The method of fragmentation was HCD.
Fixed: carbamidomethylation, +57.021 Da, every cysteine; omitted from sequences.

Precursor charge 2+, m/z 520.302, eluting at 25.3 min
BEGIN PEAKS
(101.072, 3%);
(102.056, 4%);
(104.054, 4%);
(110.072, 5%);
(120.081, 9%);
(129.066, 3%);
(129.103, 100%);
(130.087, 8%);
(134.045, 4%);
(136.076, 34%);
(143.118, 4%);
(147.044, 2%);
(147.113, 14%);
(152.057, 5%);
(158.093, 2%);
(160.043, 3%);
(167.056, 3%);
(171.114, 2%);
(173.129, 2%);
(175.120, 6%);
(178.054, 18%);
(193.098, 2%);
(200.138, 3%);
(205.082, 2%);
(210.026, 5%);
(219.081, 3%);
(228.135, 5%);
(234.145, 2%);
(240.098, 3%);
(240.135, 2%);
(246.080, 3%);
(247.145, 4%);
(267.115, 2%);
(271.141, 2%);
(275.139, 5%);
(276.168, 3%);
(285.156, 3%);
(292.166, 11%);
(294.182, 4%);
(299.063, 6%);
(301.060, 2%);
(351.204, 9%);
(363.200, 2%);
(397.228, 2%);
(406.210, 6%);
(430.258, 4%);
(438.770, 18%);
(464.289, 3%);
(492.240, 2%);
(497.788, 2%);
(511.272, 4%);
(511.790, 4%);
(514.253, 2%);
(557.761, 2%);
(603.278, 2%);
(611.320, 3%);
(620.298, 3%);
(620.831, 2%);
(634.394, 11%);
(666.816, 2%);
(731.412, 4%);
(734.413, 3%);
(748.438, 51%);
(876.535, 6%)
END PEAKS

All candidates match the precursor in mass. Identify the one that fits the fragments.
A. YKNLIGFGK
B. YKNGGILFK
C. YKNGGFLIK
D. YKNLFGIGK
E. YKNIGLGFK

E, sequence YKNIGLGFK.

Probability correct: 0.99
Explained peaks: y1 +K 147.113 | y2 +F 294.182 | y3 +G 351.204 | y4 +L 464.289 | y6 +IG 634.394 | y7 +N 748.438 | y8 +K 876.535 | y8(2+) 438.770 | b2 +YK 292.166 | b3 +N 406.210 | y1-H2O 129.103 | y1-NH3 130.087 | y7-NH3 731.412 | y8-NH3(2+) 430.258 | b2-NH3 275.139 | precursor-NH3(2+) 511.790 | int IG-CO 143.118 | int IG 171.114 | int NI-CO 200.138 | int NI 228.135 | int NIG 285.156 | immonium F 120.081 | immonium Y 136.076